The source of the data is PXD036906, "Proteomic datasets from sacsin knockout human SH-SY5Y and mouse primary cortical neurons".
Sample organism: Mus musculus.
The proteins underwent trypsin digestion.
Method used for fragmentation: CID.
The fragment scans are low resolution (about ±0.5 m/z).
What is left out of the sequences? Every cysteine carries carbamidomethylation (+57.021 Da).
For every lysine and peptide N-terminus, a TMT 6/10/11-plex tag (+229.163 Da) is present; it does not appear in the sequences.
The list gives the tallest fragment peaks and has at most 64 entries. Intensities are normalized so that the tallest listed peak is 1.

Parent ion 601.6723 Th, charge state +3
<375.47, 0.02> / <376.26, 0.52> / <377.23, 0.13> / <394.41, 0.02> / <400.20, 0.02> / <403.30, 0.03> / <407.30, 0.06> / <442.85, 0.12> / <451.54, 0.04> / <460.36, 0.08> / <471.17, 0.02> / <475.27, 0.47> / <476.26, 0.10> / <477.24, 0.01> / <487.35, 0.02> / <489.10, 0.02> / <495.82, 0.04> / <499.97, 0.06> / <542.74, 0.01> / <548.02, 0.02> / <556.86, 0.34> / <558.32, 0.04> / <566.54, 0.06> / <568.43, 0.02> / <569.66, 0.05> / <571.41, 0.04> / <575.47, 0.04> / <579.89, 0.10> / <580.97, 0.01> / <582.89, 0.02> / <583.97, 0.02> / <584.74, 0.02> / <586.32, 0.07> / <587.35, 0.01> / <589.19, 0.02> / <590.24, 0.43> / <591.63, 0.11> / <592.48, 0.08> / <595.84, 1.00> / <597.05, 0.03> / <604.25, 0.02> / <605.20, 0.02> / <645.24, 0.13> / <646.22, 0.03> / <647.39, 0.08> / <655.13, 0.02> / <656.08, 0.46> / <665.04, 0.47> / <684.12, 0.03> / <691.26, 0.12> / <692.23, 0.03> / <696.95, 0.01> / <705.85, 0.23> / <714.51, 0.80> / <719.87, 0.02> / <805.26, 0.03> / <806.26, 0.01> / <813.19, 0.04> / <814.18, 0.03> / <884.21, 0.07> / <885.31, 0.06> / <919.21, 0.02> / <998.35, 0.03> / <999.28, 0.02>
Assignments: 376.26 is y1+, 475.27 is y2+, 604.25 is y3+, 691.26 is y4+, 805.26 is y5+, 495.82 is y7++, 579.89 is y9++, 400.20 is b2+, 471.17 is b3+, 558.32 is b4+, 645.24 is b5+, 442.85 is b8++, 998.35 is b9+, 556.86 is b10++, 665.04 is b12++, 714.51 is b13++, 586.32 is y3-H2O+, 591.63 is b11-H2O++ or b11-NH3++, 705.85 is b13-H2O++ or b13-NH3++, 595.84 is precursor-H2O+++, 377.23 is y1+ isotope, 476.26 is y2+ isotope, 587.35 is y3-H2O+ isotope, 646.22 is b5+ isotope, 692.23 is y4+ isotope, 806.26 is y5+ isotope, 999.28 is b9+ isotope
Putative IDs:
1) AVASSPAANNSEVK: 0.99
Molecular formula: C71[13C]8H133N19[15N]2O26
Cleavages seen: 11 of 13
Protein match: Calmodulin-regulated spectrin-associated protein 3 (Camsap3, Q80VC9)
Organism: Mus musculus
Measured neutral mass: 1801.995 Da
Order not shown by the fragments: A1-V2, P6-A7